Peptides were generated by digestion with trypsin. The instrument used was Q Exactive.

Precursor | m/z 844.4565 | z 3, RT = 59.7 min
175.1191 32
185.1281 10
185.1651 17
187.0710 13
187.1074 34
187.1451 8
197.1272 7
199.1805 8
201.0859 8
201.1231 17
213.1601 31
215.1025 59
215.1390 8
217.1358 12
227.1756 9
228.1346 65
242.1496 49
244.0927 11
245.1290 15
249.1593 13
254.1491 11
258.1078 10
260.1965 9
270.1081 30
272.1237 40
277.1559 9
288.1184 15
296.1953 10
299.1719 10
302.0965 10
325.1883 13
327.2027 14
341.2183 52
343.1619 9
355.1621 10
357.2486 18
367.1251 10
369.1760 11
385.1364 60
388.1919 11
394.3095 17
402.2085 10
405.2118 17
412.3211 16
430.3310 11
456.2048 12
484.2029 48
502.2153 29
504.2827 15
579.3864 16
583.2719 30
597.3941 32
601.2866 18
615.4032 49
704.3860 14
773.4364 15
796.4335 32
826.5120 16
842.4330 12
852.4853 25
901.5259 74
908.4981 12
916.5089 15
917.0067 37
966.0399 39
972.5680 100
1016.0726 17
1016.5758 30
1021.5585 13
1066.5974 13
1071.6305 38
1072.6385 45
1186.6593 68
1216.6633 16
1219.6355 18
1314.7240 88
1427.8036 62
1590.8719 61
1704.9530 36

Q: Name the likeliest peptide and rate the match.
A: VDGETVVQLYIQDVAGSMIRPIK, probability 0.99

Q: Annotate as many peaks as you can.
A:
260.1965	y2
357.2486	y3
901.5259	y8
972.5680	y9
1071.6305	y10
1186.6593	y11
1314.7240	y12
1427.8036	y13
1590.8719	y14
852.4853	y15++
916.5089	y16++
966.0399	y17++
1216.6633	y22++
215.1025	b2
272.1237	b3
502.2153	b5
601.2866	b6
484.2029	b5-H2O
583.2719	b6-H2O
187.1074	a2
187.0710	int. GE
201.1231	int. TV
228.1346	int. VQ
242.1496	int. QL
244.0927	int. QD
249.1593	int. LY-CO
270.1081	int. GET-H2O
277.1559	int. LY
288.1184	int. GET
302.0965	int. DGE
327.2027	int. VVQ
341.2183	int. VQL
343.1619	int. QDV
405.2118	int. QLY
504.2827	int. VQLY
1072.6385	y10 isotope

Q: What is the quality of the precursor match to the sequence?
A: Error +0.5 ppm vs. calculated m/z 844.4561.